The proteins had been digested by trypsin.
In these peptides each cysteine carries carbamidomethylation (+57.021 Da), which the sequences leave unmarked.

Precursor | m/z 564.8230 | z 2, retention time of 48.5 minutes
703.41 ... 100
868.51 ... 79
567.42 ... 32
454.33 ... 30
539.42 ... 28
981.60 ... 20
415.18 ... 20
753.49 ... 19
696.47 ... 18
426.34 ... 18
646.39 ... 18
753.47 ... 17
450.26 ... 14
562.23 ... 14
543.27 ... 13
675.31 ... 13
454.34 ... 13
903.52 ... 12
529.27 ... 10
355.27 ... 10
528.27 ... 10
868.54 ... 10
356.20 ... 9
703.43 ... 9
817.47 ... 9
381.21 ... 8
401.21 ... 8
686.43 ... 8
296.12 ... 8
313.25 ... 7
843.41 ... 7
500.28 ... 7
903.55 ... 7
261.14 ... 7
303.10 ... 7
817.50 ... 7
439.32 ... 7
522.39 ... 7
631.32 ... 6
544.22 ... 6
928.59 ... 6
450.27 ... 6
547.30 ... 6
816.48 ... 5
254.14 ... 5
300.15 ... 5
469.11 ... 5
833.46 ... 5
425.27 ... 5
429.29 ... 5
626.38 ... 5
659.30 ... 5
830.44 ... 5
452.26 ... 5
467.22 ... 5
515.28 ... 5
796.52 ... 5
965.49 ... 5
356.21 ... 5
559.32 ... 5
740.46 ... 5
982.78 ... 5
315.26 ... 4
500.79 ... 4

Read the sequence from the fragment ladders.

A precursor at m/z 564.8230 with charge 2+ means a neutral mass of 1127.631 Da.

Take a proton (1.007) as the start and read the b series from the N-terminus:
b? 454.34: +453.33 = an unresolved gap
b? 567.42: +113.08 = L/I
b? 696.47: +129.05 = E
b? 753.49: +57.02 = G
b? 868.51: +115.02 = D
b? 981.60: +113.09 = L/I
From the final b ion to the full peptide (MH+, water subtracted): 129.03 = E

What the steps support is [gap 453.33]LEGDLE; they leave the rest open. Leu and Ile weigh the same, so both are written L.

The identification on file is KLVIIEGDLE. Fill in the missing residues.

The gap of 453.33 is KLVI, calculated 453.332.
Peptide mass: 1127.644 Da (calculated).

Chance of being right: 99%
Interpreted peaks:
mz,ion
415.18,y4-H2O
454.34,b4
539.42,a5
544.22,y5-H2O
562.23,y5
567.42,b5
675.31,y6
696.47,b6
753.49,b7
868.51,b8
981.60,b9